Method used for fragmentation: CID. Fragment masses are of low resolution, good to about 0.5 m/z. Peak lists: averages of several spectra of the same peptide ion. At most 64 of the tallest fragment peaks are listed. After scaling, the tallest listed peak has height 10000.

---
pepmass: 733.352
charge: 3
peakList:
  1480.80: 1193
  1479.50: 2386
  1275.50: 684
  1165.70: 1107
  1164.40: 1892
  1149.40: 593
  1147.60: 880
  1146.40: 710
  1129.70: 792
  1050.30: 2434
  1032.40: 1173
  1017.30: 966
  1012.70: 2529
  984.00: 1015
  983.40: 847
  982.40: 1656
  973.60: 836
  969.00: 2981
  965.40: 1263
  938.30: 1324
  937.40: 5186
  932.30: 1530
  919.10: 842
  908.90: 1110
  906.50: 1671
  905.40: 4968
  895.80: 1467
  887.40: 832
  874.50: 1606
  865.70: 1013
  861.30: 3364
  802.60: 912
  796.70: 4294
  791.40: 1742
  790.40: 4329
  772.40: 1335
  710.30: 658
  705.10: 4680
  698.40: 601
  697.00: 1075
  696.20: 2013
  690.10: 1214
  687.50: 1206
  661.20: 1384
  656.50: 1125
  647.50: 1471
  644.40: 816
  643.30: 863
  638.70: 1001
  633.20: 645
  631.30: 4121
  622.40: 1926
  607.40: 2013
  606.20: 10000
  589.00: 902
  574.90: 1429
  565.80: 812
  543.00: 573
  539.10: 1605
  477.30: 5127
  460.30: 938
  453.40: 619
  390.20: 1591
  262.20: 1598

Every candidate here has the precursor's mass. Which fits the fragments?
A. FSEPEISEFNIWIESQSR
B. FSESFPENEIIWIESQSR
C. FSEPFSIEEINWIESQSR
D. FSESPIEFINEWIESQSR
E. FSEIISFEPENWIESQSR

Option D, FSESPIEFINEWIESQSR. Count the b and y ions that match: 11 for A, 12 for B, 11 for C, 17 for D and 12 for E.

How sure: 0.99
Labelled peaks: y2 262.20; y3 390.20; y7 2+ 453.40; y4 477.30; y9-H2O 2+ 565.80; y9 2+ 574.90; y5 606.20; y10-H2O 2+ 622.40; y10 2+ 631.30; a6 633.20; b6-H2O 643.30; b11 2+ 647.50; b6 661.20; y11 2+ 705.10; b7-H2O 772.40; b7 790.40; b7 iso1 791.40; b13 2+ 796.70; b14 2+ 861.30; y14 2+ 874.50; y7-H2O 887.40; y7 905.40; y7 iso1 906.50; b8 937.40; b8 iso1 938.30; b16 2+ 969.00; y16-H2O 2+ 973.60; y16 2+ 982.40; b17 2+ 1012.70; b9-H2O 1032.40; b9 1050.30; b10-H2O 1146.40; b10 1164.40; b11-H2O 1275.50; b12 1479.50